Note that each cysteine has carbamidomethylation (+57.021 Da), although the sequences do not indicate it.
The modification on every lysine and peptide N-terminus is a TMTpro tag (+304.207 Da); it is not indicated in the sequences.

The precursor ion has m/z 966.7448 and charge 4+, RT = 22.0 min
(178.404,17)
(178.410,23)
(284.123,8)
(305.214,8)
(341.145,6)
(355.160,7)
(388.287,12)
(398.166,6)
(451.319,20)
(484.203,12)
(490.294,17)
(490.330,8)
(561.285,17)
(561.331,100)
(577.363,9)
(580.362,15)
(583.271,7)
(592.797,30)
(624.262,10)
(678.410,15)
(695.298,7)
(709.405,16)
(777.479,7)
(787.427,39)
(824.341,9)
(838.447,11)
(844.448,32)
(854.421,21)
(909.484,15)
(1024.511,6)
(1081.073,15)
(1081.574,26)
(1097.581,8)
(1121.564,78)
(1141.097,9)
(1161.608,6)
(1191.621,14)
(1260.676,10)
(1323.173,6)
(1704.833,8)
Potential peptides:
1) GGAAPEGPNEAEVTSGKPEQEVPDAEEEK | 90%
Modified residues: only the fixed ones; Molecular formula: C146[13C]21H266N36[15N]6O61; Monoisotopic mass: 3862.9530 Da; Matched intensity: 73%; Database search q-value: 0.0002; Neutral mass: 3862.950 Da; Order not fixed by the main ion series: G1-A3, P5-E6, P8-K17, P18-V22
Peak assignments: 284.12 is int(PEG), 305.21 is intact tag, 341.15 is int(PNE), 355.16 is int(PEQ), 398.17 is int(EGPN), 451.32 is y1, 484.20 is int(PEQE), 490.29 is b3, 490.33 is int(GK), 561.29 is y7^2, 561.33 is b4, 577.36 is int(SGK), 580.36 is y2, 583.27 is int(PEQEV), 624.26 is int(PEGPNE), 678.41 is int(TSGK), 709.41 is y3, 787.43 is b6, 838.45 is y4, 844.45 is b7, 909.48 is y5, 1024.51 is y6, 1081.07 is b17^2, 1081.57 is b17^2+i, 1121.56 is y7

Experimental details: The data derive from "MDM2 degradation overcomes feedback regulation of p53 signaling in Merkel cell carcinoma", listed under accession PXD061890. Sampled organism(s): Homo sapiens. enzyme=trypsin. Note that the data were acquired on Orbitrap Fusion Lumos with HCD fragmentation.